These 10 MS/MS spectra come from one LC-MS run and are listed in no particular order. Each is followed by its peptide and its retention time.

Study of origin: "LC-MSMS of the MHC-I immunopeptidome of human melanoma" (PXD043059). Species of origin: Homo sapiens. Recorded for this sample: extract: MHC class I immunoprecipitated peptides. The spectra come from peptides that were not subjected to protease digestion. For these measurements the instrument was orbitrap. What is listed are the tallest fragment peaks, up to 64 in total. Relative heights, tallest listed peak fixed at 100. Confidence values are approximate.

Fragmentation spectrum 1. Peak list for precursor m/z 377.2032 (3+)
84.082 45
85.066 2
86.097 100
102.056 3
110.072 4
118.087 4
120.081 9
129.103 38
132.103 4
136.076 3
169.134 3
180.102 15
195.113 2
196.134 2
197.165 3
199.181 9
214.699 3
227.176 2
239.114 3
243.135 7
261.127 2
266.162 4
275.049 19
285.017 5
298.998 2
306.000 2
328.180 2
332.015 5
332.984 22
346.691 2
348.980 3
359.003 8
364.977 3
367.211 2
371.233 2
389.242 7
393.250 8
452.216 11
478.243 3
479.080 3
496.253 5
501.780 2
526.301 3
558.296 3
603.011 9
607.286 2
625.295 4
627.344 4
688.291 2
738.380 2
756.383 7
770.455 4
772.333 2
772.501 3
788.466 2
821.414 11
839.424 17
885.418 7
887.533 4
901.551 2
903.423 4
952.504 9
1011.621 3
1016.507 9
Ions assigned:
y1+ 132.103
y3+ 389.242
y4+ 526.301
y5+ 627.344
y6+ 756.383
y7+ 903.423
y7++ 452.216
y8+ 1016.507
b2+ 227.176
y2-H2O+ 243.135
y3-H2O+ 371.233
y6-H2O+ 738.380
y7-CH4SO+ 839.424
y7-H2O+ 885.418
a2+ 199.181
internal THK 367.211
internal ETHK 496.253
imm. K-NH3 84.082
imm. L/I 86.097
imm. E 102.056
imm. H 110.072
Putative peptide: ILM[Oxidation]ETHKEL - 0.99
RT (min): 37.8

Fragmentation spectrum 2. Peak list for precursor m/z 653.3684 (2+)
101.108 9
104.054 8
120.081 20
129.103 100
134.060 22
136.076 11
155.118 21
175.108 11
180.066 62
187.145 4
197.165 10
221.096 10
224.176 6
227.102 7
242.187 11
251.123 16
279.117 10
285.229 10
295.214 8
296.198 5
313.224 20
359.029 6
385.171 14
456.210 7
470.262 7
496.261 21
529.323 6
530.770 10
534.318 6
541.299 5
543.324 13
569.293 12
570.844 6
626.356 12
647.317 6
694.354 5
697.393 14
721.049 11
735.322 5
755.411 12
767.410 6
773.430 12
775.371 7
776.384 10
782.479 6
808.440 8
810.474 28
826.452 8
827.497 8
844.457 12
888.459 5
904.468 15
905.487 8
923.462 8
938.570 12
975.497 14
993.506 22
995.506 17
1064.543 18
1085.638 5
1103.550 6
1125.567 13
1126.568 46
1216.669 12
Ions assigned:
y2+ 221.096
y4+ 496.261
y7+ 767.410
y9+ 993.506
y10+ 1064.543
b2+ 242.187
b3+ 313.224
b6+ 626.356
b7+ 697.393
b8+ 810.474
b9+ 938.570
b10+ 1085.638
b10++ 543.324
b11+ 1216.669
y9-H2O+ 975.497
b2-H2O+ 224.176
b3-H2O+ 295.214
b3-NH3+ 296.198
b10-H2O++ 534.318
a1+ 101.108
a3+ 285.229
a8+ 782.479
internal APES 385.171
imm. M 104.054
imm. F 120.081
Putative peptide: KIAPESAIKFMA - 0.99
RT (min): 67.6

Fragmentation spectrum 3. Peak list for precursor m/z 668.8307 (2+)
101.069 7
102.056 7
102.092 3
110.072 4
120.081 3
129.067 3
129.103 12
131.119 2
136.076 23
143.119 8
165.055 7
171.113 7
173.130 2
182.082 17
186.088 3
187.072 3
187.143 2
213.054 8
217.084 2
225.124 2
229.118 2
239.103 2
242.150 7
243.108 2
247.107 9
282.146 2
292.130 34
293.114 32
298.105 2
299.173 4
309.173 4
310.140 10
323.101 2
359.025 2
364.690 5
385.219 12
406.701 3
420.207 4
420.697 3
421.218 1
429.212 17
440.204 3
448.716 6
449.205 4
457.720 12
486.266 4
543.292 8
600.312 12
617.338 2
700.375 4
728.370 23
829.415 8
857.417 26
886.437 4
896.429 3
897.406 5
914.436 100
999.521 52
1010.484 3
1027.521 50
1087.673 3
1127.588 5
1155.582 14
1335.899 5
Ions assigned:
y1+ 182.082
y2+ 310.140
b3+ 385.219
b4+ 486.266
b5+ 543.292
b6+ 600.312
b7+ 728.370
b7++ 364.690
b8+ 857.417
b8++ 429.212
b9+ 914.436
b9++ 457.720
b10+ 1027.521
b11+ 1155.582
y2-H2O+ 292.130
y2-NH3+ 293.114
b8-H2O++ 420.207
b8-NH3++ 420.697
b9-H2O+ 896.429
b9-NH3+ 897.406
b9-H2O++ 448.716
b9-NH3++ 449.205
b10-NH3+ 1010.484
a7+ 700.375
a8+ 829.415
a9+ 886.437
a10+ 999.521
a11+ 1127.588
internal GL-CO 143.119
internal GL 171.113
internal GQ 186.088
internal EG 187.072
internal DT 217.084
internal LD 229.118
internal LQ 242.150
internal GGQ 243.108
internal GLQ 299.173
imm. E 102.056
imm. Y 136.076
Putative peptide: RLDTGGQEGLQY - 0.99
RT (min): 52.0

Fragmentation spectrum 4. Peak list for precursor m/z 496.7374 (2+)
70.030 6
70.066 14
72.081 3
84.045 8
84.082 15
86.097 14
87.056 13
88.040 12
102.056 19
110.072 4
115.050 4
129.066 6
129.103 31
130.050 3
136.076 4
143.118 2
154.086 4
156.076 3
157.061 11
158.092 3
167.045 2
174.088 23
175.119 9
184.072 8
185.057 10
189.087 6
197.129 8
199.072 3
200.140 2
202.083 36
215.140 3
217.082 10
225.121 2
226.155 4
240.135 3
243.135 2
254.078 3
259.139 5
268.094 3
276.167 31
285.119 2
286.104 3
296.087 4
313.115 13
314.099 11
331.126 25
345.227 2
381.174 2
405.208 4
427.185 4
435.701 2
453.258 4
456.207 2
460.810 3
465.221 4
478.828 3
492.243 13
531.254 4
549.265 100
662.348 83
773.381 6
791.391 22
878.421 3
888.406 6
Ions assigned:
y1+ 175.119
y2+ 276.167
y3+ 405.208
y4+ 492.243
y5+ 549.265
y6+ 662.348
y7+ 791.391
y8+ 878.421
b2+ 202.083
b3+ 331.126
y1-NH3+ 158.092
y2-NH3+ 259.139
y5-H2O+ 531.254
y7-H2O+ 773.381
b2-H2O+ 184.072
b2-NH3+ 185.057
b3-H2O+ 313.115
b3-NH3+ 314.099
b4-NH3+ 427.185
a1+ 87.056
a2+ 174.088
internal SE-CO 189.087
internal SE-H2O 199.072
internal EL-CO 215.140
internal SE 217.082
internal EL 243.135
imm. E-H2O 84.045
imm. L/I 86.097
imm. E 102.056
Putative peptide: NSELGSETR - 0.99
RT (min): 25.6

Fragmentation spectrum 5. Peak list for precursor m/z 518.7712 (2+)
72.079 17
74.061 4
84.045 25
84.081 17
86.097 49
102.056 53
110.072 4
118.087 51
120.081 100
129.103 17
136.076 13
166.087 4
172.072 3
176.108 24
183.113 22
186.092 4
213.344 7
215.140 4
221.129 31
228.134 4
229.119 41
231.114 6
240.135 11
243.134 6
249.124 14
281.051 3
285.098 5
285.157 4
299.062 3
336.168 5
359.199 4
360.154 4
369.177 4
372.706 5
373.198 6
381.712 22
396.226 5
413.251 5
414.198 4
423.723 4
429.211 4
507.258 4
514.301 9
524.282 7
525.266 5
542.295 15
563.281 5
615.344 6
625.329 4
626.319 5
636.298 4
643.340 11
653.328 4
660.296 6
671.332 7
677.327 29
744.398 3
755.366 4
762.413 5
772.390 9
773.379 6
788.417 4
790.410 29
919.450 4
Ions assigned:
y1+ 118.087
y7+ 788.417
b2+ 249.124
b5+ 563.281
b6+ 677.327
b7+ 790.410
b8+ 919.450
y2-H2O+ 229.119
b2-H2O+ 231.114
b3-H2O+ 360.154
b6-NH3+ 660.296
b7-NH3+ 773.379
a2+ 221.129
a7+ 762.413
internal GN 172.072
internal LE-CO 215.140
internal NL 228.134
internal LE 243.134
internal GNL 285.157
internal KGNL 413.251
internal GNLE 414.198
internal EKGN 429.211
imm. V 72.079
imm. T 74.061
imm. E-H2O 84.045
imm. K-NH3 84.081
imm. L/I 86.097
imm. E 102.056
imm. F 120.081
Putative peptide: FTEKGNLEV - 0.98
RT (min): 51.6

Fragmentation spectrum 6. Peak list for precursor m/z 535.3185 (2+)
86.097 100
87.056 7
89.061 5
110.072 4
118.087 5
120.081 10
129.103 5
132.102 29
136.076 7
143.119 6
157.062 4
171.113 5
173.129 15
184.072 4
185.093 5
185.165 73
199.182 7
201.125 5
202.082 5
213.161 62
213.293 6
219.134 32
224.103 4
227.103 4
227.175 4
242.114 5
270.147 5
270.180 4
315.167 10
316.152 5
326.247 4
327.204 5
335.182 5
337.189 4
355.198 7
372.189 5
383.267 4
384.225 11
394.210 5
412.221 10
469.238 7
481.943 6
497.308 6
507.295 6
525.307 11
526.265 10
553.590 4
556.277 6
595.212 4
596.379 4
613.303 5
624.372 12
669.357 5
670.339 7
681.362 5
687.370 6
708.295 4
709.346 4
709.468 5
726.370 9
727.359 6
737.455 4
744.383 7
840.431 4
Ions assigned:
y1+ 132.102
y2+ 219.134
y7+ 687.370
b2+ 213.161
b3+ 326.247
b4+ 383.267
b7+ 624.372
b8+ 737.455
y2-H2O+ 201.125
y3-H2O+ 315.167
y3-NH3+ 316.152
y7-H2O+ 669.357
y7-NH3+ 670.339
y8-NH3+ 727.359
a2+ 185.165
a7+ 596.379
a8+ 709.468
internal LG-CO 143.119
internal LG 171.113
internal NS-H2O 184.072
internal PS 185.093
internal LL-CO 199.182
internal NS 202.082
internal GPS-H2O 224.103
internal LL 227.175
internal GPS 242.114
internal LGPS 355.198
internal SGLN 372.189
internal PSGLN 469.238
internal PSGLNS 556.277
imm. L/I 86.097
imm. N 87.056
Putative peptide: VLLGPSGLNSI - 0.99
RT (min): 90.2

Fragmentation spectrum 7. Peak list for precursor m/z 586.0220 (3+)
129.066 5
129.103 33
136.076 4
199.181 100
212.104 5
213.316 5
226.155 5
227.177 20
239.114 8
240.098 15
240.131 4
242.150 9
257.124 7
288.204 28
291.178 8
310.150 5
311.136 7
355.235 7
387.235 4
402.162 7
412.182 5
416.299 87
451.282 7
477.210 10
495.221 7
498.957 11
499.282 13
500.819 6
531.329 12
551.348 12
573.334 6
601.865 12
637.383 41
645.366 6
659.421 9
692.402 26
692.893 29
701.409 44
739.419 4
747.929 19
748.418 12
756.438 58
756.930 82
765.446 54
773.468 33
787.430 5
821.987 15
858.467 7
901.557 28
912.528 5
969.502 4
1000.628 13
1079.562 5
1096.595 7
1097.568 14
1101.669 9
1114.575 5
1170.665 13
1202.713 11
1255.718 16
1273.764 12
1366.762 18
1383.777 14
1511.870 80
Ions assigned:
y3+ 416.299
y4+ 531.329
y5+ 659.421
y6+ 773.468
y6++ 387.235
y7+ 901.557
y7++ 451.282
y8+ 1000.628
y8++ 500.819
y9+ 1101.669
y9++ 551.348
y10+ 1202.713
y10++ 601.865
y11+ 1273.764
y11++ 637.383
y12++ 701.409
y13++ 765.446
y14++ 821.987
b2+ 227.177
b3+ 355.235
b7+ 756.438
y1-H2O+ 129.103
y12-H2O++ 692.402
y12-NH3++ 692.893
y13-H2O+ 1511.870
y13-NH3++ 756.930
a2+ 199.181
internal IQ 242.150
internal QQ 257.124
Putative peptide: LIQQATTVKNKDIRK - 0.99
RT (min): 31.0

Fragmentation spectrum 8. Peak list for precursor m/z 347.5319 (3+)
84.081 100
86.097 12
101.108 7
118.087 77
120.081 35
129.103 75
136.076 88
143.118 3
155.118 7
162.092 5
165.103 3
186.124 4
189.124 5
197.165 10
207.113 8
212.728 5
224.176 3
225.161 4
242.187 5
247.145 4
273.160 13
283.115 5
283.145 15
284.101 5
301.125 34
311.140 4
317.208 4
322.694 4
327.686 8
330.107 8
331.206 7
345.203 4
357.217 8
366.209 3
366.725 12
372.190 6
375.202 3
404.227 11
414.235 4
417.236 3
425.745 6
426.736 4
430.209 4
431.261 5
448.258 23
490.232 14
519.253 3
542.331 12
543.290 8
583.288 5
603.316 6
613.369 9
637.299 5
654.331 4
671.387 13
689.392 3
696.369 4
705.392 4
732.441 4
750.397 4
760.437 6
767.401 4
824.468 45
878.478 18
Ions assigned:
y1+ 118.087
y2+ 189.124
b2+ 242.187
b3+ 357.217
b4+ 414.235
b5+ 542.331
b6+ 689.392
b6++ 345.203
b7++ 426.736
b2-H2O+ 224.176
b2-NH3+ 225.161
b6-H2O+ 671.387
a1+ 101.108
imm. K-NH3 84.081
imm. L/I 86.097
imm. F 120.081
imm. Y 136.076
Putative peptide: KLDGKFYAV - 0.99
RT (min): 54.6

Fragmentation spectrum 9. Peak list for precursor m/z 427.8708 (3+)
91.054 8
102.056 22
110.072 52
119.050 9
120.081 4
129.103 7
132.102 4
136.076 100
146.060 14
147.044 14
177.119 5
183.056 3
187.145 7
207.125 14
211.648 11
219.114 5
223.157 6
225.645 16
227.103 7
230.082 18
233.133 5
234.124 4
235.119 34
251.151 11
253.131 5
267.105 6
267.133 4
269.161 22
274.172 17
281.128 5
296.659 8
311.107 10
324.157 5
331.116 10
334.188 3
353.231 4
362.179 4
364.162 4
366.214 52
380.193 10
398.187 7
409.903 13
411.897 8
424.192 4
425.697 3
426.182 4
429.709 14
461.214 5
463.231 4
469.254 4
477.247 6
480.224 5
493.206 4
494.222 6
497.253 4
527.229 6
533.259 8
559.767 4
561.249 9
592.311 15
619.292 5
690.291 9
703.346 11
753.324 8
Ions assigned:
y1+ 132.102
y2+ 269.161
y3+ 366.214
y5+ 592.311
y5++ 296.659
y7++ 429.709
y9++ 559.767
b2+ 311.107
b3+ 424.192
b4+ 561.249
b4++ 281.128
b5+ 690.291
y2-H2O+ 251.151
y4-H2O+ 477.247
y6-H2O+ 703.346
b4-CH4SO+ 497.253
a4+ 533.259
internal PH-CO 207.125
internal EP 227.103
internal PH 235.119
internal PEP 324.157
internal HEP 364.162
internal IHE 380.193
internal M[Oxidation]IH 398.187
internal PEPH 461.214
internal HEPE 493.206
internal M[Oxidation]IHE 527.229
imm. E 102.056
imm. H 110.072
imm. Y 136.076
Putative peptide: YM[Oxidation]IHEPEPHI - 0.99
RT (min): 54.0

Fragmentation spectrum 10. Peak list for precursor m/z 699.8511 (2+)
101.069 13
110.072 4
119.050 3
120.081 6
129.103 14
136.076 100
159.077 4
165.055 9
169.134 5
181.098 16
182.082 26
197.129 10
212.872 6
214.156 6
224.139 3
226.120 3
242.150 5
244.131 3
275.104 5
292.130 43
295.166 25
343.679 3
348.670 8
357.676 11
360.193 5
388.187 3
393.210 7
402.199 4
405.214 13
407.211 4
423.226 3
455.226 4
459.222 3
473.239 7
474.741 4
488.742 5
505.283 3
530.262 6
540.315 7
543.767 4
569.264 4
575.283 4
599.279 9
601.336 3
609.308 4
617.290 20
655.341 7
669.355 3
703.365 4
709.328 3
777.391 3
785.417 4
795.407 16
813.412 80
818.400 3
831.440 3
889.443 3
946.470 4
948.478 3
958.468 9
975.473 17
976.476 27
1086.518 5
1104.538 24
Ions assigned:
y1+ 182.082
y2+ 295.166
y3+ 423.226
b2+ 159.077
b4+ 402.199
b5+ 473.239
b6+ 530.262
b7+ 617.290
b8++ 357.676
b9+ 813.412
b9++ 407.211
b10+ 976.476
b10++ 488.742
b11+ 1104.538
b12++ 609.308
y3-H2O+ 405.214
y4-NH3+ 569.264
b5-H2O+ 455.226
b7-H2O+ 599.279
b8-H2O++ 348.670
b9-H2O+ 795.407
b10-H2O+ 958.468
b11-H2O+ 1086.518
b11-H2O++ 543.767
a9+ 785.417
a10+ 948.478
internal PV-CO 169.134
internal PV 197.129
internal QL-CO 214.156
internal QL 242.150
internal DK 244.131
internal YQ 292.130
internal PVY 360.193
internal PVYQL 601.336
imm. Y 136.076
Putative peptide: ASDKAGSPVYQLY - 0.99
RT (min): 64.1